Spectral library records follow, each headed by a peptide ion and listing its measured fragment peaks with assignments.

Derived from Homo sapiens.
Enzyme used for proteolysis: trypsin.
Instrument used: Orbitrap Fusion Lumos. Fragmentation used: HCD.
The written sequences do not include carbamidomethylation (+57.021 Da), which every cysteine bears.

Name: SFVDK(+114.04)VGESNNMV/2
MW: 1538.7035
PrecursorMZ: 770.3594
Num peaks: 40
178.213 46
202.083 8 internal SN
207.113 100 a2
235.108 76 b2
246.090 9 internal NM
249.127 23 y2
316.125 18 internal SNN
334.177 16 b3
358.173 12 internal DK(+114.04)
447.164 10 internal SNNM
449.206 9 b4
457.241 38 internal VDK(+114.04)
485.167 14
556.311 14 internal VDK(+114.04)V
584.241 9
599.175 12
616.211 9
633.231 20
643.306 10
646.304 16 b11^2
691.342 25 b5
732.300 11 y7-H2O
733.281 9 y7-NH3
750.316 14 y7
790.412 40 b6
844.386 10
849.371 17 y8
925.437 8
958.446 14 b8-H2O
976.475 12 b8
1057.489 13
1063.527 9
1089.460 10
1091.502 12 y9
1177.544 11 b10
1189.536 14 y10-NH3
1206.550 16 y10
1274.564 12 b11-NH3
1291.589 13 b11
1305.621 9 y11
Conf.: 99%

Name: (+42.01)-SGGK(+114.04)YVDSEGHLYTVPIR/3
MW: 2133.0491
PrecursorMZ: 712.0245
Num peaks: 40
175.119 7 y1
178.214 43
357.188 19 internal GGK(+114.04)
368.230 7 y3-NH3
385.257 26 y3
468.224 9 b4-H2O
484.322 8 y4
486.232 7 b4
499.795 10 y8^2
520.254 9 internal GGK(+114.04)Y
528.309 9 y9^2
585.372 25 y5
619.323 7
623.274 6
630.998 11 y15^3
631.328 15 y15^3 13C
636.347 23 y11^2
637.780 11
650.006 12 y16^3
669.009 19 y17^3
674.010 28
693.023 7
693.359 15
693.851 36 y12^2
700.028 7
700.344 8
706.024 7 prec-H2O^3
706.357 19 prec-NH3^3
743.390 46 y13^2
743.892 47 y13^2 13C
744.384 12
748.437 62 y6
760.331 7
788.320 8
824.922 100 y14^2
861.521 39 y7
901.419 8
945.994 14 y15^2
1055.603 8 y9
1386.694 7 y12
Conf.: 99%